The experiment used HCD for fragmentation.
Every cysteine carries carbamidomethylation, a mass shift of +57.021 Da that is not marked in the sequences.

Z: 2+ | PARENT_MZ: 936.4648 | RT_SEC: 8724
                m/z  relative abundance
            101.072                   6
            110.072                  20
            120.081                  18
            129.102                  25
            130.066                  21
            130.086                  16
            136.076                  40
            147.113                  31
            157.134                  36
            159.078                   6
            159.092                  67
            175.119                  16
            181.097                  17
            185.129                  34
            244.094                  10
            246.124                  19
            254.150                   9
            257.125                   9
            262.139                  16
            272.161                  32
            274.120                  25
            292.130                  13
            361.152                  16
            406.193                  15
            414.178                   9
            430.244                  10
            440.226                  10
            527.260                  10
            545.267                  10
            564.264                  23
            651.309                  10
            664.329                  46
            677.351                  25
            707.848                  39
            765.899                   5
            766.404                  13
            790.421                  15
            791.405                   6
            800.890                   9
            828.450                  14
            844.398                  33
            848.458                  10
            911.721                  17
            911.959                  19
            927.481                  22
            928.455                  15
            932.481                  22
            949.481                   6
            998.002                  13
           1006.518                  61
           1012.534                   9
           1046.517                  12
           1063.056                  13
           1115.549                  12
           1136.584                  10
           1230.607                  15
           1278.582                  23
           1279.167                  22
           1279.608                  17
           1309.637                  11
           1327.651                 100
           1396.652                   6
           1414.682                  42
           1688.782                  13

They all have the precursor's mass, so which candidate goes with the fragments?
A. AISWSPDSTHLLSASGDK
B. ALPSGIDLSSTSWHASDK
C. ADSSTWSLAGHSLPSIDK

(A)

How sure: 99%
Annotated peaks: y1 (147.11) | y2 (262.14) | y4 (406.19) | y6 (564.26) | y7 (677.35) | y8 (790.42) | y9 (927.48) | y11 (1115.55) | y12 (1230.61) | y13 (1327.65) | y13²⁺ (664.33) | y14 (1414.68) | y14²⁺ (707.85) | y15²⁺ (800.89) | b2 (185.13) | b3 (272.16) | b5 (545.27) | b8 (844.40) | y1-H2O (129.10) | y1-NH3 (130.09) | y13-H2O (1309.64) | y14-H2O (1396.65) | b3-H2O (254.15) | b4-H2O (440.23) | b5-H2O (527.26) | a2 (157.13) | int SA (159.08) | int SW-CO (246.12) | int SW (274.12) | int SWS (361.15) | int PDSTHL (651.31) | H immonium (110.07) | W immonium (159.09)